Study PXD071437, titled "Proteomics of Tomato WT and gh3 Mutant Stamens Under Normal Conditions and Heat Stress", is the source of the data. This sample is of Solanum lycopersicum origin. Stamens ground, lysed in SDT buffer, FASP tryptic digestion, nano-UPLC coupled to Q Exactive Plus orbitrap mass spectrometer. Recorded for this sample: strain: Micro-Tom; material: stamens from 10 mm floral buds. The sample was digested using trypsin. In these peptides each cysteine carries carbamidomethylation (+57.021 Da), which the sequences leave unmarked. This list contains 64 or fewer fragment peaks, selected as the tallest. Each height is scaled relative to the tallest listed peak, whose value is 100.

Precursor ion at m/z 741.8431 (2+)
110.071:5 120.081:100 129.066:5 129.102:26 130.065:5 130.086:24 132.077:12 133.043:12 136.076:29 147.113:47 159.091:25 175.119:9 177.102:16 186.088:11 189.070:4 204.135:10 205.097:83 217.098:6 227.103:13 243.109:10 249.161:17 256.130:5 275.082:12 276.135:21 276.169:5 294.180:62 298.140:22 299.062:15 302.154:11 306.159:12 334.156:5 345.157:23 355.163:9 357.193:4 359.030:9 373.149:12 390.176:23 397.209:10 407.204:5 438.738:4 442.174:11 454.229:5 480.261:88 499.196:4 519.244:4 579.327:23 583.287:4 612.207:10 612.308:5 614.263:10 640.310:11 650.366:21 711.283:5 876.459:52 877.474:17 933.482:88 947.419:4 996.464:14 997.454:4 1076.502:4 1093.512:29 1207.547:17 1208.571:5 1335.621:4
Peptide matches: {"FGANCGPEAVWFK": "99%"}
Modified residues: only the fixed ones
Share of listed intensity explained: 76%
Backbone bonds with an ion: 11 of 12
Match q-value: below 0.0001
Assignments:
- 147.11: y1
- 294.18: y2
- 480.26: y3
- 579.33: y4
- 650.37: y5
- 876.46: y7
- 438.74: y7^2+
- 933.48: y8
- 1093.51: y9
- 1207.55: y10
- 1335.62: y12
- 205.10: b2
- 276.14: b3
- 390.18: b4
- 129.10: y1-18
- 130.09: y1-17
- 276.17: y2-18
- 373.15: b4-17
- 177.10: a2
- 129.07: int(GA)
- 186.09: int(AN)
- 227.10: int(PE)
- 243.11: int(GAN)
- 275.08: int(NC)
- 298.14: int(PEA)
- 306.16: int(WF-28)
- 334.16: int(WF)
- 355.16: int(GPEA)
- 357.19: int(AVW)
- 397.21: int(PEAV)
- 583.29: int(PEAVW)
- 120.08: F immonium
- 133.04: C(cam) immonium
- 159.09: W immonium